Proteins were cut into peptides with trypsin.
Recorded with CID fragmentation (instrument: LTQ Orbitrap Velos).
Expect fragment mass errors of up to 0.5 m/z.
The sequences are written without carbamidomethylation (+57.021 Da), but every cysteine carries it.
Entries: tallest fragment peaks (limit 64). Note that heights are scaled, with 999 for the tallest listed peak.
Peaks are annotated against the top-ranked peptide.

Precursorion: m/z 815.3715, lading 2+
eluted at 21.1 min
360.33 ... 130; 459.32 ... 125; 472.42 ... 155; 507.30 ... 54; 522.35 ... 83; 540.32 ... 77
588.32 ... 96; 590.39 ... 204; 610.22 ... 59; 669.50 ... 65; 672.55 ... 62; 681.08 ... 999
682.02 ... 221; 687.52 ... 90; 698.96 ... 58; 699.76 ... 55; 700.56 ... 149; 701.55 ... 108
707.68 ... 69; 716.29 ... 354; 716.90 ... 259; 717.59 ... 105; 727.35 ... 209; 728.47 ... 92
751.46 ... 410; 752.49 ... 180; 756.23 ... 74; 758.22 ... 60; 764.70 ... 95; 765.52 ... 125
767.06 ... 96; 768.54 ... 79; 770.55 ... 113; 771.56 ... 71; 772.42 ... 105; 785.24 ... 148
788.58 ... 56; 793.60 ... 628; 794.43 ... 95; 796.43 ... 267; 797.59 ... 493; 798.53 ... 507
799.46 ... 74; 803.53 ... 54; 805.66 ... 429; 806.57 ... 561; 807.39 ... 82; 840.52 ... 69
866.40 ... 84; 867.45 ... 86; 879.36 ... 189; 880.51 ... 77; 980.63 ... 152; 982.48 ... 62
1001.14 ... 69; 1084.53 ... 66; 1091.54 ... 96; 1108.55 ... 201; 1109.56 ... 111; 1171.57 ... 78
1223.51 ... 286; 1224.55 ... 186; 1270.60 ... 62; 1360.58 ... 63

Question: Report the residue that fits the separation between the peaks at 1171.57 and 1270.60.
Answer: A gap of 99.03 fits valine (V), residue mass 99.07.

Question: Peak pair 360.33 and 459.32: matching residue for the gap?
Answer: The separation is 98.99, consistent with valine (V) at residue mass 99.07.

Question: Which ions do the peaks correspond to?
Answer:
- 360.33: y3
- 459.32: y4
- 588.32: y5
- 751.46: y6
- 866.40: y7
- 980.63: y8
- 1108.55: y9
- 1223.51: y10
- 1360.58: y11
- 681.08: y11++
- 716.29: y12++
- 522.35: b5
- 879.36: b8
- 1171.57: b10
- 1270.60: b11
- 1091.54: y9-NH3
- 806.57: parent-H2O++
- 752.49: y6 isotope
- 880.51: b8 isotope
- 1109.56: y9 isotope
- 1224.55: y10 isotope

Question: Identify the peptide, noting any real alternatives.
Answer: TPAHDQNDYEVGQR
Match confidence: 0.99

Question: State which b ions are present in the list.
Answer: b5, b8, b10 and b11.